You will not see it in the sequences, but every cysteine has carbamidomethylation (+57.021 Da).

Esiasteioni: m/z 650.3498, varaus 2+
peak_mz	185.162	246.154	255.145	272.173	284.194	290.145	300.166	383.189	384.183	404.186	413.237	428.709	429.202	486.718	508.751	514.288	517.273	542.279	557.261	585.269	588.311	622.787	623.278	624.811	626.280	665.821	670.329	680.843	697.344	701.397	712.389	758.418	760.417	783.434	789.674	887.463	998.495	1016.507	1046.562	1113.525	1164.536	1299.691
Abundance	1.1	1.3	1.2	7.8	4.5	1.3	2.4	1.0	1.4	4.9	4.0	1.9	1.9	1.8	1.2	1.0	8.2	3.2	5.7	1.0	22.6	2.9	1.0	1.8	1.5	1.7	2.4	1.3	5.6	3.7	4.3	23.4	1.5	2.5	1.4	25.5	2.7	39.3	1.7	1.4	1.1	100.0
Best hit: GLIEEGIALNDR, 0.99
Mods: none | Formula: C55H94N16O20 | Theoretical neutral mass: 1298.6830 Da | Matched intensity: 82% | Bond coverage: 8 of 11 | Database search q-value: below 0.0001 | Protein match: Acetyl-CoA C-acyltransferase (CSP5_0229, A0A1N5SH88)
Assignments:
mz,ion
290.145,y2
404.186,y3
517.273,y4
588.311,y5
701.397,y6
758.418,y7
887.463,y8
1016.507,y9
508.751,y9^2+
284.194,b3
413.237,b4
542.279,b5
712.389,b7
783.434,b8
998.495,y9-H2O
514.288,a5
1299.691,parent

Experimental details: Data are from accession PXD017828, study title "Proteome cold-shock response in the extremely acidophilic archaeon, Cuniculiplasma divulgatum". Sample source (organism): Cuniculiplasma divulgatum. Cells bead-beaten in ammonium bicarbonate with protease inhibitors; RapiGest denaturation, DTT/iodoacetamide, overnight trypsin digestion; glycophosphorylase B standard spiked; nanoACQUITY UPLC with SYNAPT G2-Si label-free quantification. Experimental condition: strain: S5 (JCM 30642T); material: cells; medium: modified DSMZ medium 88. Proteolysis: trypsin.